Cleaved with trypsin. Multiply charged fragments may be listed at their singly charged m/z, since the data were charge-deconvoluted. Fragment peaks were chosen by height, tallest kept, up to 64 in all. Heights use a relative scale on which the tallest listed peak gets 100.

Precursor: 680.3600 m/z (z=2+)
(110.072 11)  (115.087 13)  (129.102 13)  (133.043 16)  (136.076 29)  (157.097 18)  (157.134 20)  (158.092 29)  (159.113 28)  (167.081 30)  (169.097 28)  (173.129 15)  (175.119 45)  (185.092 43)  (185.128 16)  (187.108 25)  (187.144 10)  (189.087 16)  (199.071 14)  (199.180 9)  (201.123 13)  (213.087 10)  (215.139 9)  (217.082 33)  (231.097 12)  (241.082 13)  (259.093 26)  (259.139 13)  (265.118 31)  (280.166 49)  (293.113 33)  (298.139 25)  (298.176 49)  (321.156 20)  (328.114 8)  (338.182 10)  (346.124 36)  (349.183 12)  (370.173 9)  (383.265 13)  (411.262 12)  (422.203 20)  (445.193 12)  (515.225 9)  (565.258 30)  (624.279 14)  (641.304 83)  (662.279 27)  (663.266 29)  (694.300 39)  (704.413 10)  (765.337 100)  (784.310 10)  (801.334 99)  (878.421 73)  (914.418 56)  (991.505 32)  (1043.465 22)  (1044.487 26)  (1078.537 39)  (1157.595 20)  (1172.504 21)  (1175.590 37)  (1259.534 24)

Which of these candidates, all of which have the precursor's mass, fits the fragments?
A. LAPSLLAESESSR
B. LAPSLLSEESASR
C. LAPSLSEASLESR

Chosen: A (LAPSLLAESESSR).

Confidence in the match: 99%
Assignments: y(1) 175.119; y(3) 349.183; y(5) 565.258; y(6) 694.300; y(7) 765.337; y(8) 878.421; y(9) 991.505; y(10) 1078.537; y(11) 1175.590; b(2) 185.128; y(1)-NH3 158.092; a(2) 157.134; PSL-H2O internal 280.166; PSL internal 298.176; ESE-H2O internal 328.114; ESE internal 346.124; PSLL internal 411.262